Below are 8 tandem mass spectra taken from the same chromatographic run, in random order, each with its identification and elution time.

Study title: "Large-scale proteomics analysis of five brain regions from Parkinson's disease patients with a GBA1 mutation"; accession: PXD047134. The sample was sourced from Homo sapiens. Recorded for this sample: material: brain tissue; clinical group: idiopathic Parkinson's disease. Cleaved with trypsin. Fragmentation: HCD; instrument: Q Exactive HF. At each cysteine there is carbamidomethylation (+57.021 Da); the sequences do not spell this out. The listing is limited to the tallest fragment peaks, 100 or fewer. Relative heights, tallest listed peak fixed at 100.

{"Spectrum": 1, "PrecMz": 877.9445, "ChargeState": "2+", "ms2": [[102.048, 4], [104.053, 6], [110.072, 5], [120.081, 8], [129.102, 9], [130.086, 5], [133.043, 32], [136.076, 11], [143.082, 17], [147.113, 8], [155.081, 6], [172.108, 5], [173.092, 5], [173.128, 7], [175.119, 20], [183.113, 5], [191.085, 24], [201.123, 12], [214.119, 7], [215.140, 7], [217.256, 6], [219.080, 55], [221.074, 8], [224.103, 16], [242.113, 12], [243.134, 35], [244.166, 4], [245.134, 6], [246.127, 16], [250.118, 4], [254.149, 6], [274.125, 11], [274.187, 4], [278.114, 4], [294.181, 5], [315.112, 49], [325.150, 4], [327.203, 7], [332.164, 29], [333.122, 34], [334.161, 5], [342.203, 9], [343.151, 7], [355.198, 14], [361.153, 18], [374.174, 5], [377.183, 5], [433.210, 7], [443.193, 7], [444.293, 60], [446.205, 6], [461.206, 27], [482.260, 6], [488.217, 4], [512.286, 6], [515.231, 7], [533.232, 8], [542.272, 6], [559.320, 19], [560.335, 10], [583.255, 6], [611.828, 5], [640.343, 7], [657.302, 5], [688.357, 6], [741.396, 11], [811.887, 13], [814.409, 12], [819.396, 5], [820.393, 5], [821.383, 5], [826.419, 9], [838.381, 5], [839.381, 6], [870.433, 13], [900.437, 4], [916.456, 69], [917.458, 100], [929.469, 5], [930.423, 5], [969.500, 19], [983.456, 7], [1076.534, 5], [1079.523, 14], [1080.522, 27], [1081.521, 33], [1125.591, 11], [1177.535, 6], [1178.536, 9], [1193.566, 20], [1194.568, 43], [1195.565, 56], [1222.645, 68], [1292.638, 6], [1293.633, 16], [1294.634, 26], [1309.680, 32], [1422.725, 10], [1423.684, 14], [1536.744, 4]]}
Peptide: ATCISPGVVETQFAFK
Assignment confidence: 99%
Labelled peaks: 120.081 = Imm-F, 129.102 = y1-H2O, 130.086 = y1-NH3, 133.043 = Imm-C(cam), 147.113 = y1, 155.081 = b2-H2O, 173.092 = b2, 224.103 = int SPG-H2O, 242.113 = int SPG, 254.149 = int PGV, 294.181 = y2, 315.112 = b3-H2O, 333.122 = b3, 355.198 = int ISPG, 361.153 = int CIS, 377.183 = int TQF, 446.205 = b4, 482.260 = int PGVVE, 512.286 = y4, 515.231 = b5-H2O, 533.232 = b5, 611.828 = y11^2, 640.343 = y5, 741.396 = y6, 870.433 = y7, 969.500 = y8, 1125.591 = y10, 1222.645 = y11, 1292.638 = y12-NH3, 1309.680 = y12
Eluted at 137.6 min

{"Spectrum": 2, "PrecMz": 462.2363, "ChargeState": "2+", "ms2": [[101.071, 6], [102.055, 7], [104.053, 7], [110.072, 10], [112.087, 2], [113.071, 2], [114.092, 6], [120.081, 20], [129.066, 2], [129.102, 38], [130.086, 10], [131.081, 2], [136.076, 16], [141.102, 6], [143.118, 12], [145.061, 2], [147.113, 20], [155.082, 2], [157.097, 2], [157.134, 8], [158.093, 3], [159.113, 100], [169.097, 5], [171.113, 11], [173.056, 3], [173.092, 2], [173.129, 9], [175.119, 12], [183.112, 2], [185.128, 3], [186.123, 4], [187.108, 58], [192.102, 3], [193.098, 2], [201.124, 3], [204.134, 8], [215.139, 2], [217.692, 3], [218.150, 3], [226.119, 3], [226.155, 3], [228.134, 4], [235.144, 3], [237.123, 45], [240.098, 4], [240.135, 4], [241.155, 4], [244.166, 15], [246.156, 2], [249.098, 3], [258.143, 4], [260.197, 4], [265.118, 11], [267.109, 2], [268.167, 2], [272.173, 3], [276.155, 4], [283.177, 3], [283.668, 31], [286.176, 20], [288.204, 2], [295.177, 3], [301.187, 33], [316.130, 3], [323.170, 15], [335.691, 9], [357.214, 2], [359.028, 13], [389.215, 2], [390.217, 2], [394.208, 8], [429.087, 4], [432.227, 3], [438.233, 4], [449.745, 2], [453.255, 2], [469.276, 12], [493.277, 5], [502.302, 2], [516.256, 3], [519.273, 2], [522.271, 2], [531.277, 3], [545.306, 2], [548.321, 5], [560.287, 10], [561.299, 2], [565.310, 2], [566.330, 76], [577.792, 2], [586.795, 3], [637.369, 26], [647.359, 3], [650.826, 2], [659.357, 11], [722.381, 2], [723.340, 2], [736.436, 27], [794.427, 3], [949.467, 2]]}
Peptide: TYVGAMPGK
Assignment confidence: 99%
Labelled peaks: 104.053 = Imm-M, 129.102 = y1-H2O, 130.086 = y1-NH3, 136.076 = Imm-Y, 147.113 = y1, 186.123 = y2-H2O, 187.108 = y2-NH3, 204.134 = y2, 228.134 = int VGA, 237.123 = a2, 265.118 = b2, 283.177 = y3-H2O, 301.187 = y3, 432.227 = y4, 560.287 = y6, 659.357 = y7
Likely also present: SVVAPPGAPK/2 at m/z 461.77, with 244.166 = y2, 286.176 = b3, 357.214 = b4, 469.276 = y5, 566.330 = y6, 637.369 = y7, 736.436 = y8
Eluted at 48.9 min

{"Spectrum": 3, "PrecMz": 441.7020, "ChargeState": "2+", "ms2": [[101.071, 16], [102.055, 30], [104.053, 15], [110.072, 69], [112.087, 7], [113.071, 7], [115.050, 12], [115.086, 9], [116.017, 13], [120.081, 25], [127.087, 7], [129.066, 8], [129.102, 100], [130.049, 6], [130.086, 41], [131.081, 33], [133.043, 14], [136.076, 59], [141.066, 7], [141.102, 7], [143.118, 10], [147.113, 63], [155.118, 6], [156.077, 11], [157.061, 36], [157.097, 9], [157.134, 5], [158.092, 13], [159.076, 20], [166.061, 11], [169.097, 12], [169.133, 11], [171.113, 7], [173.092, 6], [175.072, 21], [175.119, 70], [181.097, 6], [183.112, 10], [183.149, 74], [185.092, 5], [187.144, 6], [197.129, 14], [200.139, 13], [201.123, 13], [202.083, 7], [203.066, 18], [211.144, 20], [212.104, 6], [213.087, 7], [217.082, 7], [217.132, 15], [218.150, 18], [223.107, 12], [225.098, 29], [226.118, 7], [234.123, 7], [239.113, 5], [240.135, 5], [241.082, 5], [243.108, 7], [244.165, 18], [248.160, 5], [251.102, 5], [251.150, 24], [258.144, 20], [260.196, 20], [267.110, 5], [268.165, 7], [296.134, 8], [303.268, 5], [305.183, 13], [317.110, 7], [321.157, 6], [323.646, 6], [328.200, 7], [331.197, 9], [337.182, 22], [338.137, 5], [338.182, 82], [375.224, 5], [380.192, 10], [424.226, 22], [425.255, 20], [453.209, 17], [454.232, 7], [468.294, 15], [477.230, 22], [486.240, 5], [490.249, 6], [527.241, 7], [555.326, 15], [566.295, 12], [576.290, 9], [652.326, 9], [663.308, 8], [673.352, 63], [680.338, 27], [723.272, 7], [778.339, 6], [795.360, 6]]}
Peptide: SDNLDYR
Assignment confidence: 99%
Labelled peaks: 112.087 = Imm-R-NH3, 136.076 = Imm-Y, 158.092 = y1-NH3, 175.072 = a2, 175.119 = y1, 203.066 = b2, 317.110 = b3, 321.157 = y2-NH3, 338.182 = y2, 453.209 = y3, 566.295 = y4, 663.308 = y5-NH3, 680.338 = y5, 778.339 = y6-NH3, 795.360 = y6
Eluted at 33.0 min

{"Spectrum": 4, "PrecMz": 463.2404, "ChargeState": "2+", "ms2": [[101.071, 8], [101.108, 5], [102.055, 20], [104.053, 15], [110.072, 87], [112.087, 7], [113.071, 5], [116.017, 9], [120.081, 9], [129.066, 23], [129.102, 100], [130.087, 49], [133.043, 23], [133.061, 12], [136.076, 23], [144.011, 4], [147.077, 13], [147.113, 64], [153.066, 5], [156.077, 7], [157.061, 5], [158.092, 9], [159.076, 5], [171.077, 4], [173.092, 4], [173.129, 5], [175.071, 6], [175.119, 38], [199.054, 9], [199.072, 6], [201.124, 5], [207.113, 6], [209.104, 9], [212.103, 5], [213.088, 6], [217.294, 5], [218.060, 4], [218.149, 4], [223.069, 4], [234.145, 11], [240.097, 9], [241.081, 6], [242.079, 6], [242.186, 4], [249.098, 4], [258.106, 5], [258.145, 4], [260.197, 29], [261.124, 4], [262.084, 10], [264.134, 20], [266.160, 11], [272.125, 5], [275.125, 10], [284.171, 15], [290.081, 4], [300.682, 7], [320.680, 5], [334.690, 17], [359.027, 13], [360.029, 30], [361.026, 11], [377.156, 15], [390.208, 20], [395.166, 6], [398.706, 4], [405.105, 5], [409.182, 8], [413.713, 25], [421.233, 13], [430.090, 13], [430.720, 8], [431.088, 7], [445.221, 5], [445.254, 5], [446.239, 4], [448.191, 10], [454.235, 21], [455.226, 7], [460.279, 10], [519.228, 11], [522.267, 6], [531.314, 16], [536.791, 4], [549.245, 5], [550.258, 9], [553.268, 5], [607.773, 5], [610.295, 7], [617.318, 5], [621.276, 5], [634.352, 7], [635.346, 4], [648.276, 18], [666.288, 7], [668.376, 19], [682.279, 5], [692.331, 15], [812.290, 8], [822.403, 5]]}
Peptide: EQHAAELK
Assignment confidence: 99%
Labelled peaks: 101.071 = Imm-Q, 101.108 = Imm-K, 102.055 = a1, 110.072 = Imm-H, 129.102 = y1-H2O, 130.087 = y1-NH3, 147.113 = y1, 240.097 = b2-H2O, 241.081 = b2-NH3, 242.186 = y2-H2O, 258.106 = b2, 260.197 = y2, 266.160 = y5^2, 272.125 = int AAE, 334.690 = y6^2, 377.156 = b3-H2O, 390.208 = y7-NH3^2, 395.166 = b3, 409.182 = int HAAE, 448.191 = b4-H2O, 454.235 = precursor-H2O^2, 460.279 = y4, 519.228 = b5-H2O, 531.314 = y5, 648.276 = b6-H2O, 666.288 = b6, 668.376 = y6
Eluted at 16.5 min

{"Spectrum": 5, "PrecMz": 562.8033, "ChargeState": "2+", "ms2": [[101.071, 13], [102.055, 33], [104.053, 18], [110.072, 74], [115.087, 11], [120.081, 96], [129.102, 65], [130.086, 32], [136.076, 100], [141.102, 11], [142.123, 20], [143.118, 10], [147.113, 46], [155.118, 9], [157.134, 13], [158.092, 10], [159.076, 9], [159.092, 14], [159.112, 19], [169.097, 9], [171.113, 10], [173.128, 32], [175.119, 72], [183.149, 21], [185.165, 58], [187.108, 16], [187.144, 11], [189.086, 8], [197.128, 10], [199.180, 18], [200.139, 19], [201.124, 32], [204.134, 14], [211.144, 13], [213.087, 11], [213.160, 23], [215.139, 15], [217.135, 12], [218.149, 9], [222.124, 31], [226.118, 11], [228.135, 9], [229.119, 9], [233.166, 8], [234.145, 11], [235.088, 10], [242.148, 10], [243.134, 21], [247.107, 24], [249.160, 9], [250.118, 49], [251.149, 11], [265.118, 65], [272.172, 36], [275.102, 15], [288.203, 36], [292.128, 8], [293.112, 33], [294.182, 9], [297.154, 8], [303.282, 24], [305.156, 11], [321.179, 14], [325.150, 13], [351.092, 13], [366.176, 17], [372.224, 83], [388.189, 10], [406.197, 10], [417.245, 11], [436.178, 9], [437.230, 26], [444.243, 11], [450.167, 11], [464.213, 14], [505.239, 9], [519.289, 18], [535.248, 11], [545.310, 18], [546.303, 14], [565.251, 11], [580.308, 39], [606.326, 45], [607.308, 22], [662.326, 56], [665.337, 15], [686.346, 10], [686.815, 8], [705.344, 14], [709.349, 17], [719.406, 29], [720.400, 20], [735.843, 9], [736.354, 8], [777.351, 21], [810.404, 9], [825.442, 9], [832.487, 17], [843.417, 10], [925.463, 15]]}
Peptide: EYLLSFPAGK
Assignment confidence: 99%
Labelled peaks: 102.055 = a1, 120.081 = Imm-F, 129.102 = y1-H2O, 130.086 = y1-NH3, 136.076 = Imm-Y, 147.113 = y1, 187.108 = y2-NH3, 204.134 = y2, 226.118 = int PAG, 265.118 = a2, 275.102 = b2-H2O, 293.112 = b2, 372.224 = y4, 388.189 = b3-H2O, 406.197 = b3, 606.326 = y6, 719.406 = y7, 832.487 = y8
Eluted at 125.2 min

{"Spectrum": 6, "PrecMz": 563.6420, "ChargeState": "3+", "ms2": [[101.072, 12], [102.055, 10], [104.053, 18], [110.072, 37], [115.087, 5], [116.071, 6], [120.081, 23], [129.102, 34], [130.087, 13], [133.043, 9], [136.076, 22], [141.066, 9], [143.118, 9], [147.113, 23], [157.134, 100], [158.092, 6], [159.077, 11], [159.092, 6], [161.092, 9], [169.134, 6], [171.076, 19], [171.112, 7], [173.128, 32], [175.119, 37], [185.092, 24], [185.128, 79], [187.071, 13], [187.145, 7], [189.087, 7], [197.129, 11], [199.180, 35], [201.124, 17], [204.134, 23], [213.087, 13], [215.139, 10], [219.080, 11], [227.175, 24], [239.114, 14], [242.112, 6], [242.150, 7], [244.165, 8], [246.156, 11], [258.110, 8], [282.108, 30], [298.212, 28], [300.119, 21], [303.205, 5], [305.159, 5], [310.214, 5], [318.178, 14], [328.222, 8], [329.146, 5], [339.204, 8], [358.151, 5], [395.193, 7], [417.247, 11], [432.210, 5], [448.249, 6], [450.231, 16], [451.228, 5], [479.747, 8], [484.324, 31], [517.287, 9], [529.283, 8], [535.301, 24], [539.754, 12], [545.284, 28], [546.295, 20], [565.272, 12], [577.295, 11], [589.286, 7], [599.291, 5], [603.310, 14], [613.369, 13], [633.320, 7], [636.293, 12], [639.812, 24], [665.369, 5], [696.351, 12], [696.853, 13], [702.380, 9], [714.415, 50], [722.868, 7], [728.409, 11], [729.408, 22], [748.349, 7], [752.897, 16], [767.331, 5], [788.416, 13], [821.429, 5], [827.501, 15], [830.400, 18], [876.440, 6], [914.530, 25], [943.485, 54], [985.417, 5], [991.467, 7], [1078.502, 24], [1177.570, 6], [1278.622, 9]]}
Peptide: IALITVSDKDTDVNGK
Assignment confidence: 99%
Labelled peaks: 129.102 = y1-H2O, 130.087 = y1-NH3, 147.113 = y1, 157.134 = a2, 185.128 = b2, 204.134 = y2, 298.212 = b3, 310.214 = int LIT-H2O, 318.178 = y3, 328.222 = int LIT, 329.146 = int DVN, 417.247 = y4, 539.754 = y10^2, 589.286 = y11^2, 633.320 = y6, 639.812 = y12^2, 696.351 = y13^2, 696.853 = y13^2 13C, 748.349 = y7, 752.897 = y14^2, 788.416 = y15^2, 876.440 = y8, 991.467 = y9, 1078.502 = y10, 1177.570 = y11, 1278.622 = y12
Likely also present: DPSLTEPVIR/2 at m/z 563.81, with 175.119 = y1, 213.087 = b2, 300.119 = b3, 484.324 = y4, 613.369 = y5, 714.415 = y6, 827.501 = y7, 914.530 = y8
Eluted at 89.6 min

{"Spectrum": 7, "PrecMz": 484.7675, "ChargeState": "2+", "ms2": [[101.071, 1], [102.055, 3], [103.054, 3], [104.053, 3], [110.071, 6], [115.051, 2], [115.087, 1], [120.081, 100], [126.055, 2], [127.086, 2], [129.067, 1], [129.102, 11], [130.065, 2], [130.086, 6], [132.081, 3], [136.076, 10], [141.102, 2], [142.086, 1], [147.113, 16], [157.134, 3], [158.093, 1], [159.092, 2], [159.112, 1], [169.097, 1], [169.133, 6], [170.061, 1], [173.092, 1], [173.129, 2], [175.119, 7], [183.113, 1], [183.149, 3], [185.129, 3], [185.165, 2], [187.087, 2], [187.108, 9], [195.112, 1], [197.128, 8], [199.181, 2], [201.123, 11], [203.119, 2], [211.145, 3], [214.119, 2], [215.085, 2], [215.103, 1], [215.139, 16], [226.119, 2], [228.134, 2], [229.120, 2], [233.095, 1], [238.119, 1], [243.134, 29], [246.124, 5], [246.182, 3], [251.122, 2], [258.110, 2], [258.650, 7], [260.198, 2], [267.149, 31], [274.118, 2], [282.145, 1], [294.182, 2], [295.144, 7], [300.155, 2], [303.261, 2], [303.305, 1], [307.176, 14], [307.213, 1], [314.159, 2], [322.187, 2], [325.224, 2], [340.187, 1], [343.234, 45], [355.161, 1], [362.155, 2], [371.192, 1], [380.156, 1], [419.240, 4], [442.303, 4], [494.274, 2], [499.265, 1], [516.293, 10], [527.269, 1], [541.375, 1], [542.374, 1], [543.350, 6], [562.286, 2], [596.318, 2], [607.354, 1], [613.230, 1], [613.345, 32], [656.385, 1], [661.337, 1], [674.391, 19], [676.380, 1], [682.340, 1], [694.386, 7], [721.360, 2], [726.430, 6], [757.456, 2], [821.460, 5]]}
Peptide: FFMTVPVK
Assignment confidence: 99%
Labelled peaks: 104.053 = Imm-M, 120.081 = Imm-F, 129.102 = y1-H2O, 130.086 = y1-NH3, 147.113 = y1, 169.133 = int VP-CO, 173.129 = int TV-CO, 183.113 = int TV-H2O, 197.128 = int VP, 201.123 = int TV, 215.085 = int MT-H2O, 233.095 = int MT, 246.182 = y2, 267.149 = a2, 295.144 = b2, 325.224 = y3-H2O, 343.234 = y3, 442.303 = y4, 543.350 = y5, 656.385 = y6-H2O, 674.391 = y6, 821.460 = y7
Eluted at 122.7 min

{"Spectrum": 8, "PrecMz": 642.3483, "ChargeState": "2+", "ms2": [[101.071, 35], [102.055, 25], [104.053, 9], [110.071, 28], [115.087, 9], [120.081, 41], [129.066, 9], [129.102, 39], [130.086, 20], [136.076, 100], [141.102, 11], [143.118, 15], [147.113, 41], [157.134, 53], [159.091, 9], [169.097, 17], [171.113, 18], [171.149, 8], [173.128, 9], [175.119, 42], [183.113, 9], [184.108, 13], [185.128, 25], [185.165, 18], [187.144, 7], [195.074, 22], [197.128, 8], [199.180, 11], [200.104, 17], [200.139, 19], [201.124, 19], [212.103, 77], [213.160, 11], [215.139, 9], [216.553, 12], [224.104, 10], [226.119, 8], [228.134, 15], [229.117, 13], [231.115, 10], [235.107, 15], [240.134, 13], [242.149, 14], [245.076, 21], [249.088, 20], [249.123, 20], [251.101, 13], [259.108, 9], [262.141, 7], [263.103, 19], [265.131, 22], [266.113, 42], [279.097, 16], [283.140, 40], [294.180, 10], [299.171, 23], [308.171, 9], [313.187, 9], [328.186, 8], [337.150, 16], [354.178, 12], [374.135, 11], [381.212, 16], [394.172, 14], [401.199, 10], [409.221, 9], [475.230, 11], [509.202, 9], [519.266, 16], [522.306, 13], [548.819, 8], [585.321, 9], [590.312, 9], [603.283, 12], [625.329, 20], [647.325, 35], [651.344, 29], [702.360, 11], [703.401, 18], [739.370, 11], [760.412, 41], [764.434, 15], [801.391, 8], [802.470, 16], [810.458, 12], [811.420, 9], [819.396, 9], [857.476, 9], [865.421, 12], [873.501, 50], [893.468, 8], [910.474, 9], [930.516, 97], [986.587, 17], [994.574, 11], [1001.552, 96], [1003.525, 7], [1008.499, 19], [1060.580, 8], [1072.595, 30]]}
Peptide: NPAAGLIQSAWR
Assignment confidence: 99%
Labelled peaks: 101.071 = Imm-Q, 159.091 = Imm-W, 175.119 = y1, 184.108 = a2, 195.074 = b2-NH3, 200.104 = int AAG, 212.103 = b2, 240.134 = int PAA, 242.149 = int AGL, 265.131 = b3-H2O, 266.113 = b3-NH3, 283.140 = b3, 313.187 = int AAGL, 337.150 = b4-NH3, 354.178 = b4, 394.172 = b5-NH3, 519.266 = y4, 585.321 = y11^2, 647.325 = y5, 760.412 = y6, 873.501 = y7, 930.516 = y8, 1001.552 = y9, 1072.595 = y10
Likely also present: VAQLAVINSLEK/2 at m/z 642.88, with 147.113 = y1, 171.113 = b2, 299.171 = b3, 590.312 = y5, 703.401 = y6, 802.470 = y7, 986.587 = y9
Eluted at 120.1 min